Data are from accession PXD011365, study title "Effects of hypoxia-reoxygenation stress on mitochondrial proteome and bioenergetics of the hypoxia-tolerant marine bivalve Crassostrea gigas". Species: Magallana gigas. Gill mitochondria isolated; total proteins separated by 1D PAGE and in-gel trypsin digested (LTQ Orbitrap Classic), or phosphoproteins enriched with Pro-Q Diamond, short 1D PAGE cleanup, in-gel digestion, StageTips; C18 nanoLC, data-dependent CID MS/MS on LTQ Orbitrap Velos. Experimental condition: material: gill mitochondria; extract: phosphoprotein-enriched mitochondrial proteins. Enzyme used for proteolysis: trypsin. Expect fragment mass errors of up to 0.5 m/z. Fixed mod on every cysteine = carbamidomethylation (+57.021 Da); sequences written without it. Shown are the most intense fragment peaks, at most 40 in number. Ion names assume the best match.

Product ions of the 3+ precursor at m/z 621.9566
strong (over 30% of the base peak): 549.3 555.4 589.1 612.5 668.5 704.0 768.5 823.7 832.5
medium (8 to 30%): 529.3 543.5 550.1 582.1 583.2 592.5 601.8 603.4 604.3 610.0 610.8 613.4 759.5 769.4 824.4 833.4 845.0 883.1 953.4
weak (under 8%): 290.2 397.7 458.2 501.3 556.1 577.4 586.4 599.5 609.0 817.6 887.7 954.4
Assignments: 501.3 y4, 582.1 y12^2+, 668.5 y14^2+, 704.0 y15^2+, 768.5 y16^2+, 832.5 y17^2+, 555.4 y17^3+, 883.1 y18^2+, 589.1 y18^3+, 458.2 b4, 529.3 b5, 601.8 y13-18^2+, 759.5 y16-18^2+
Assignment: VTQEAN[+0.9840]GSTAGSSGDPEKK (prob. 0.85)
Chemical formula: C74H122N22O34
Monoisotopic mass: 1862.8494 Da
Mass error: -0.8 ppm
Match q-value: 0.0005
Stretches of unproven order: N6-G7, S8-D15, P16-K19